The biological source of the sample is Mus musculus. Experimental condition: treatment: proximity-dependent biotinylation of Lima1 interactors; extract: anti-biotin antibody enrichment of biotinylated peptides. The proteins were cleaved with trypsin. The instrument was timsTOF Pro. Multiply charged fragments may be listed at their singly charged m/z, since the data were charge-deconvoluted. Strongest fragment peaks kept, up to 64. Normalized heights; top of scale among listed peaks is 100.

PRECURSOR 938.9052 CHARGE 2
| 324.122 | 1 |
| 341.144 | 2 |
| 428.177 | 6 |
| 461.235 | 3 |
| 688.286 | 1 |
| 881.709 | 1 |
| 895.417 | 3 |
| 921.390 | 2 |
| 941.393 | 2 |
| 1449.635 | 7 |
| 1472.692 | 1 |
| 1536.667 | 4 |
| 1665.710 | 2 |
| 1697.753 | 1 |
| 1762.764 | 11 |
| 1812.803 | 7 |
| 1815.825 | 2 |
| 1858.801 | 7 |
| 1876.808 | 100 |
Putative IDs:
#1 NPESPYM[+15.9949]FSM[+15.9949]SINEAK - 90%
Modifications: oxidation on M7 and oxidation on M10 | Theoretical neutral mass: 1875.8019 Da | Error: -3.2 ppm | Matched intensity: 86% | Backbone bonds with an ion: 7 of 15 | From protein: Kinetochore protein Spc25 (Spc25, Q3UA16) | Residues: 167-182 | Measured neutral mass: 1875.796 Da
Assignments: 1876.808 is p | 1762.764 is y15 | 1449.635 is y12 | 428.177 is b4 | 1536.667 is y13 | 461.235 is y4 | 895.417 is y8 | 341.144 is b3 | 1665.710 is y14 | 324.122 is b3-NH3 | 688.286 is b6